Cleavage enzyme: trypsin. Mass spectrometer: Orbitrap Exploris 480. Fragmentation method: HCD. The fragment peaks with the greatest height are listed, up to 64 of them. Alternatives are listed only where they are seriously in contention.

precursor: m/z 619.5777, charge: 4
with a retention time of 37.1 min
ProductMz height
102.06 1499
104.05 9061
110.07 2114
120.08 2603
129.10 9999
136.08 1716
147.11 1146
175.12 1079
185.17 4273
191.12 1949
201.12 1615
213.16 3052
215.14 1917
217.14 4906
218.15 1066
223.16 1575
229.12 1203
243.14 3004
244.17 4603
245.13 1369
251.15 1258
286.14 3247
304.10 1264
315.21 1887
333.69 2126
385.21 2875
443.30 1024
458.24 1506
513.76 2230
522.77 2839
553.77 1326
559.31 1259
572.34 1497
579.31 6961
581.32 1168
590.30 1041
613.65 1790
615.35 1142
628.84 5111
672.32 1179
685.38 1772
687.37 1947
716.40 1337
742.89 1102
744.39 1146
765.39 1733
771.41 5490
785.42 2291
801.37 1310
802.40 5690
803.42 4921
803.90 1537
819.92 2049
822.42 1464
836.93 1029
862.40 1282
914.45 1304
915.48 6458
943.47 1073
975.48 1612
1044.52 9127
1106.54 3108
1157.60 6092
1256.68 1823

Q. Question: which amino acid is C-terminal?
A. Lysine (K)

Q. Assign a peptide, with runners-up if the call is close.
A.
  MIKLETSMGDIVIELDDEKAPK: confident, 99%

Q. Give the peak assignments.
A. y1 = 147.11, y2 = 244.17, y3 = 315.21, y4 = 443.30, y5 = 572.34, y6 = 687.37, y7 = 802.40, y8 = 915.48, y8 2+ = 458.24, y9 = 1044.52, y9 2+ = 522.77, y10 = 1157.60, y10 2+ = 579.31, y11 = 1256.68, y11 2+ = 628.84, y12 2+ = 685.38, y13 2+ = 742.89, y14 2+ = 771.41, y15 2+ = 836.93, y20 3+ = 744.39, b2 = 245.13, b5 = 615.35, b6 = 716.40, b10 = 1106.54, b10 2+ = 553.77, y1-H2O = 129.10, y9-H2O 2+ = 513.76, b7-H2O = 785.42, b17-H2O 2+ = 943.47, a2 = 217.14, internal IV-CO = 185.17, internal DI-CO = 201.12, internal IV = 213.16, internal LE-CO = 215.14, internal DI = 229.12, internal LE = 243.14, internal GDI = 286.14, internal MGD = 304.10, internal GDIV = 385.21, immonium E = 102.06, immonium M = 104.05